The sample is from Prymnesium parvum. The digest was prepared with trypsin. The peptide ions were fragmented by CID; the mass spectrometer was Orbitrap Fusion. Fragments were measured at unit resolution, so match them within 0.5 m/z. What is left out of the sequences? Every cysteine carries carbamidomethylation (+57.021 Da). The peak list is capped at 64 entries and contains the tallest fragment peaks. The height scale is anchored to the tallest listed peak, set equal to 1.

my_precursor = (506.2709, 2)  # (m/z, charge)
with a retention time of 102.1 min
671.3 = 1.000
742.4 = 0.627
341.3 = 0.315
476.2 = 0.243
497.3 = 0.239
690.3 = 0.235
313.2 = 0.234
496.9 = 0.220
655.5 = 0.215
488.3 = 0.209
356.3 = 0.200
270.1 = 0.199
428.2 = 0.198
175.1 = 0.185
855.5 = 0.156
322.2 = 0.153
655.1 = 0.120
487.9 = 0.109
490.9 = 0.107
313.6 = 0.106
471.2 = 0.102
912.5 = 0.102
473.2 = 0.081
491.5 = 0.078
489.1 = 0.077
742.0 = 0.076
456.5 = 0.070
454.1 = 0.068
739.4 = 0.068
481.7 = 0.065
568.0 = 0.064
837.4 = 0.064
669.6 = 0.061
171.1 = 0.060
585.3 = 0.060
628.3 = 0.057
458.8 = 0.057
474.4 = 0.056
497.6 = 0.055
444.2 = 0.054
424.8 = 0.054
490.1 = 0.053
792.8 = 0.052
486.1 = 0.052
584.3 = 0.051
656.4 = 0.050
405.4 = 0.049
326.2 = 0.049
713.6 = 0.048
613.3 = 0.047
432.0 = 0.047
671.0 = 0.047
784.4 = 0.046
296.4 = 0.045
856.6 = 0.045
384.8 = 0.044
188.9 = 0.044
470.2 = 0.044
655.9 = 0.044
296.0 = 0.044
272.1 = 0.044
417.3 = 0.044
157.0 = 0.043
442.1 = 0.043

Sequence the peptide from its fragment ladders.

The 2+ precursor ion, m/z 506.2709, has neutral mass 1010.527 Da.

For the y series, read from the C-terminus and start from water plus a proton (19.018):
y1 175.1: +156.1 = R
y2 322.2: +147.1 = F
y4 671.3: +349.1 = maybe W + Y; order not shown
y5 742.4: +71.1 = A
y6 855.5: +113.1 = L/I
y7 912.5: +57.0 = G
The whole peptide (MH+) lies 99.0 above the last y ion, matching V

The b ions, taken from the N-terminus, build up from a proton (1.007):
b? 270.1: +269.1 = maybe L/I + R; order not shown
b? 341.3: +71.2 = A
b? 690.3: +349.0 = maybe W + Y; order not shown
How far from the last b ion to MH+ minus water? 303.2 = maybe F + R, or M(+15.99) + R; order not shown

Combined: VGLA(349.0 Da)FR. These steps give only the mass of each gap. L = Leu or Ile.

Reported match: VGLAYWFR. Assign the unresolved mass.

YW accounts for the 349.0 gap (calc. 349.143).
Whole peptide: calculated 1010.534 Da, measured 1010.527.

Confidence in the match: 0.99
Peak labels:
y1	175.1
y2	322.2
y4	671.3
y5	742.4
y6	855.5
y6++	428.2
y7	912.5
b3	270.1
b4	341.3
b6	690.3
a4	313.2
p-H2O++	497.3
y6 13C	856.6